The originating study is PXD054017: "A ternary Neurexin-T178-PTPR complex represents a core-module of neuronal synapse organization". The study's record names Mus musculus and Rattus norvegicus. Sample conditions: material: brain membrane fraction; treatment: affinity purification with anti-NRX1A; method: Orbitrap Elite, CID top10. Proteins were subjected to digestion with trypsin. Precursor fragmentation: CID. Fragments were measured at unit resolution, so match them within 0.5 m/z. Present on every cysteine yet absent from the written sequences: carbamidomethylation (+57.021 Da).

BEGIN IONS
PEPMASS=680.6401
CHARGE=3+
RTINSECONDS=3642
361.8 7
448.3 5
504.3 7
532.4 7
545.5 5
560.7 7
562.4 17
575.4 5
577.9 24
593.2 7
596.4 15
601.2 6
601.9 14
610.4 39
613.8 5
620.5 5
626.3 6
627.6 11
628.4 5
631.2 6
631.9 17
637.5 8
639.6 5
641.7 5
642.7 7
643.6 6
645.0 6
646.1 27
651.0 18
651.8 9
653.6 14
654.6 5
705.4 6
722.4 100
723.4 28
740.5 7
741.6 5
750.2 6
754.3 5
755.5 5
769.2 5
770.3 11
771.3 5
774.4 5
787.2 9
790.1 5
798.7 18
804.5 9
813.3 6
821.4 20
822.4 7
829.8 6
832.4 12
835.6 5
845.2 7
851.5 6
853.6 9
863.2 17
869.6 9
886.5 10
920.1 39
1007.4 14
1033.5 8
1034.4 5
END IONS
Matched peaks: 448.3 = y3 | 562.4 = y4 | 577.9 = y8 2+ | 610.4 = b10 2+ | 627.6 = y9 2+ | 651.0 = b11-H2O 2+ | 722.4 = y5 | 723.4 = y5 isotope | 798.7 = y12 2+ | 804.5 = y6-NH3 | 821.4 = y6 | 822.4 = y6 isotope | 853.6 = b14 2+ | 863.2 = y13 2+ | 886.5 = b8 | 920.1 = y14 2+ | 1007.4 = y7 | 1033.5 = b9 | 1034.4 = b9 isotope
Suggested sequence: SNNEDKVVM(ox)WVCNLCR
Conf.: 99%
Next best: none in contention
PTMs: oxidation on M9
Monoisotopic mass: 2038.9023 Da
Matched intensity: 54%
Backbone bonds with an ion: 11 of 15
Order not fixed by the main ion series: S1-N2, D5-V7, C15-R16